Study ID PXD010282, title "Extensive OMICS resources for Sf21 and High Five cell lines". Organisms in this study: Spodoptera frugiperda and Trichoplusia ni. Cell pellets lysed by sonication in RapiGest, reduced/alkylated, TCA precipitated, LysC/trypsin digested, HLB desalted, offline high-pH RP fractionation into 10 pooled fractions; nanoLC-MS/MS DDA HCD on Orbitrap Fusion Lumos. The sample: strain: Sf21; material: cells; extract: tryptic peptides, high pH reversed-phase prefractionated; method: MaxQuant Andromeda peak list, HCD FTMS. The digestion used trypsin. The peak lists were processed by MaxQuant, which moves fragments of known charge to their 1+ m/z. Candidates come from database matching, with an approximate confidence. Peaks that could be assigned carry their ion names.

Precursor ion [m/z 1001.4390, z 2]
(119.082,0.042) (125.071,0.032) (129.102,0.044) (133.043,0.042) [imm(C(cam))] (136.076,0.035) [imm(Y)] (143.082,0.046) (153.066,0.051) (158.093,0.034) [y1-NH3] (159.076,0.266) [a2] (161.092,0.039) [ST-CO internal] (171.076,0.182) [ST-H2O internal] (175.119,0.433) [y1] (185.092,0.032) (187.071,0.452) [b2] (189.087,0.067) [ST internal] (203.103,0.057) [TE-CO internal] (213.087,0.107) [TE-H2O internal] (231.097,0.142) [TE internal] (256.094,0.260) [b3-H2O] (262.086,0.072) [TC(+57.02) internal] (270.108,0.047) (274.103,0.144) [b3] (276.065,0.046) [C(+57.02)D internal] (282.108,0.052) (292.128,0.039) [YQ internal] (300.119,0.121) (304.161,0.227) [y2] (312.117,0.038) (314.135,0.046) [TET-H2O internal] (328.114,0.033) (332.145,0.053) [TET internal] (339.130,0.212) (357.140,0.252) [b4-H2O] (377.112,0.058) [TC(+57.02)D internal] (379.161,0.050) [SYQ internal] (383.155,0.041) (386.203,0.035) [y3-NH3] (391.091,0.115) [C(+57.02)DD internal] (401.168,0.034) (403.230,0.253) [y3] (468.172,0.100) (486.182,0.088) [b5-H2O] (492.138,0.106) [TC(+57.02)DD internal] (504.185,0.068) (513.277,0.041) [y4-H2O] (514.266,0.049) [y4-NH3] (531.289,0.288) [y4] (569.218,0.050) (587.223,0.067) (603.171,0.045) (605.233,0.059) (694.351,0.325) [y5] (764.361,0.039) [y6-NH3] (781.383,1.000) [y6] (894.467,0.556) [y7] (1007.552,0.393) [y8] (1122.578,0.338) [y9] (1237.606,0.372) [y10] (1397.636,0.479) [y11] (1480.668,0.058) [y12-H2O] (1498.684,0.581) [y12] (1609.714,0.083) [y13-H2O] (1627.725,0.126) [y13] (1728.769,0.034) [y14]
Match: DASTETC(+57.02)DDLLSYQVER - 99%
Theoretical neutral mass: 2000.8633 Da
Precursor error: +0.1 ppm
Bond coverage: 15 of 16
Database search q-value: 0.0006
Observed mass: 2000.863 Da
Stretches of unproven order: D1-A2